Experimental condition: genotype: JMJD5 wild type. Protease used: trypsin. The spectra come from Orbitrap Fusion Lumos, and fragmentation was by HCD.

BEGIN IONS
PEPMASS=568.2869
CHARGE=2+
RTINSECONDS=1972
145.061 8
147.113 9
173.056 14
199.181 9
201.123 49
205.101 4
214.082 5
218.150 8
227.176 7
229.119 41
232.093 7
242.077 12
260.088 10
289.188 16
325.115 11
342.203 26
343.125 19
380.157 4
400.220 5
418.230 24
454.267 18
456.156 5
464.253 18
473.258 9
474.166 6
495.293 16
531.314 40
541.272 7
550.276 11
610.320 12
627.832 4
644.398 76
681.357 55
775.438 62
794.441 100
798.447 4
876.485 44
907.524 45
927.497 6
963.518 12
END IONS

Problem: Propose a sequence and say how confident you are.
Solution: DGSTMLIEAAK (99%)

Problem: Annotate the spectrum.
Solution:
ion	m/z
a2	145.061
y1	147.113
b2	173.056
internal LI-28	199.181
y2-17	201.123
y2	218.150
internal LI	227.176
a3	232.093
b3-18	242.077
b3	260.088
y3	289.188
b4-18	343.125
y4-18	400.220
y4	418.230
y9-18^2	473.258
b5-18	474.166
y5	531.314
y6	644.398
y7	775.438
y8	876.485
y9	963.518
Probable second peptide in the scan: DLILADYGKK (2+, m/z 568.32): b2 229.119, b3 342.203, y4 495.293, y5 610.320, y6 681.357, y7 794.441, y8 907.524